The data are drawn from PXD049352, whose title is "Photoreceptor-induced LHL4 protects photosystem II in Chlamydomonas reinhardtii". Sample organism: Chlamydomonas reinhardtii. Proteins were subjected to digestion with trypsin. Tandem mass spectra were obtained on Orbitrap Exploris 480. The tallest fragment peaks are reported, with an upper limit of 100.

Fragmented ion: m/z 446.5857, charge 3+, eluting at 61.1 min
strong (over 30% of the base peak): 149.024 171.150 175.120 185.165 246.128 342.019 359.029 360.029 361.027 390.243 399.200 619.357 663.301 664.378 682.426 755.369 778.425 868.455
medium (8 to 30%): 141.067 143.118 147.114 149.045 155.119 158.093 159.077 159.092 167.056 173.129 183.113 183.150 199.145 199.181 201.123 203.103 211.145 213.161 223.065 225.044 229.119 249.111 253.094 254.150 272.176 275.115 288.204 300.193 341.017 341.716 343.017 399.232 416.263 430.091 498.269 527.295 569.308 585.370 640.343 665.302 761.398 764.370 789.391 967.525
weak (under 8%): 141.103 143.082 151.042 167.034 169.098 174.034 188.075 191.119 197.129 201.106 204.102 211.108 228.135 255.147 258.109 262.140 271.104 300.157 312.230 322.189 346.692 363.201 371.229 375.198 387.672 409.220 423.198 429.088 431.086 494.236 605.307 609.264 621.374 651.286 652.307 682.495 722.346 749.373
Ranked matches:
1) ASLVVLDAAVHDK: high, 99%
PTMs: none | Bond coverage: 10 of 12 | Protein match: Ketoreductase domain-containing protein (CHLRE_10g442200v5, A8II92) | Neutral mass: 1336.735 Da | Order taken from the database: A1-S2, L3-V4
Fragment matches: b2-H2O = 141.07; y1 = 147.11; b2 = 159.08; b3-H2O = 254.15; y2 = 262.14; b4 = 371.23; y3 = 399.20; y4 = 498.27; y5 = 569.31; y6 = 640.34; y7 = 755.37; y8 = 868.46; y9 = 967.53